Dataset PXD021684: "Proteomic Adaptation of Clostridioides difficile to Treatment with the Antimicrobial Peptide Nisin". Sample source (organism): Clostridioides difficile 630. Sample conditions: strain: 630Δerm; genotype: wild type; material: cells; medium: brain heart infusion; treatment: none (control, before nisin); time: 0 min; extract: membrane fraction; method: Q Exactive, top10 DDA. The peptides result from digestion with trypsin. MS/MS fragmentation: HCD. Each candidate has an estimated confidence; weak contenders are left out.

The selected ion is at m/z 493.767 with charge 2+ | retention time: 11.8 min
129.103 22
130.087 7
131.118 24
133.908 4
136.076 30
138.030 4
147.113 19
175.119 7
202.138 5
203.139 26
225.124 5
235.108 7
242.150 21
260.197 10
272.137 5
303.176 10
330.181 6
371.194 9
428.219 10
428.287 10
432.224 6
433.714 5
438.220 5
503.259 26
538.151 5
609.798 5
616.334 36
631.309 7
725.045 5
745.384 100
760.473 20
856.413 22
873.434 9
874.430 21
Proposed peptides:
- IQELAEGAR [99%]
PTMs: none; Molecular formula: C41H71N13O15; Share of listed intensity explained: 51%; Cleavages seen: 7 of 8; From protein: Large ribosomal subunit protein uL18 (rplR, Q18CH4); Measured neutral mass: 985.519 Da; Residues whose order the peaks leave open: G7-A8
Peak identities:
| m/z | ion |
|---|---|
| 175.12 | y1 |
| 225.12 | b2-NH3 |
| 242.15 | b2 |
| 303.18 | y3 |
| 371.19 | b3 |
| 428.22 | y8-H2O 2+ |
| 432.22 | y4 |
| 503.26 | y5 |
| 616.33 | y6 |
| 745.38 | y7 |
| 856.41 | y8-NH3 |
| 873.43 | y8 |